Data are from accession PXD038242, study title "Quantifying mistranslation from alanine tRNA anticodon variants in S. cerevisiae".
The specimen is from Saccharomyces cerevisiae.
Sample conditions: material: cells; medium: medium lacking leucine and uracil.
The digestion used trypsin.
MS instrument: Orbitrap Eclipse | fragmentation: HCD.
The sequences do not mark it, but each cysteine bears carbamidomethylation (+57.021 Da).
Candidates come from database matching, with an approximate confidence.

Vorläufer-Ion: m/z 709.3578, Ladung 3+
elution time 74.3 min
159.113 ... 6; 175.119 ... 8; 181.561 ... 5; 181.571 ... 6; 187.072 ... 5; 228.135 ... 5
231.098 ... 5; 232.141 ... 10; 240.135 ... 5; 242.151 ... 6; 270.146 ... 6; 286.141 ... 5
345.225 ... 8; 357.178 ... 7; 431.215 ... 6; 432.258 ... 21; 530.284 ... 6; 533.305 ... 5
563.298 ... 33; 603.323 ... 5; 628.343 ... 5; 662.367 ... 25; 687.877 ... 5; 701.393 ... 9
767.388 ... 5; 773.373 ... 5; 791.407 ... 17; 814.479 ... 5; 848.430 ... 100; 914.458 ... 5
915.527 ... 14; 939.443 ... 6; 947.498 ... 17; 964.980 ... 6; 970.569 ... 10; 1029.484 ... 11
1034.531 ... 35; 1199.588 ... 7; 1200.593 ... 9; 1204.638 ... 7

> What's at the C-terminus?
Residue: arginine (R).

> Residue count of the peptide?
Residue count: 20.

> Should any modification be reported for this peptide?
Yes. Present: acetylation on K10.

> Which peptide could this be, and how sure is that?
VSTELSSSMK(+42.01)SVGEVMSIGR
Certainty: secure, 99%

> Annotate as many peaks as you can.
159.113 [a2] | 175.119 [y1] | 187.072 [int. GE] | 231.098 [int. TE] | 232.141 [y2] | 270.146 [b3-18] | 286.141 [int. VGE] | 345.225 [y3] | 431.215 [int. STEL] | 432.258 [y4] | 530.284 [b5] | 563.298 [y5] | 662.367 [y6] | 773.373 [b8-18] | 791.407 [y7] | 848.430 [y8] | 939.443 [b18-17^2] | 947.498 [y9] | 1034.531 [y10] | 1204.638 [y11]

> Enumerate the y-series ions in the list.
y1, y2, y3, y4, y5, y6, y7, y8, y9, y10 and y11.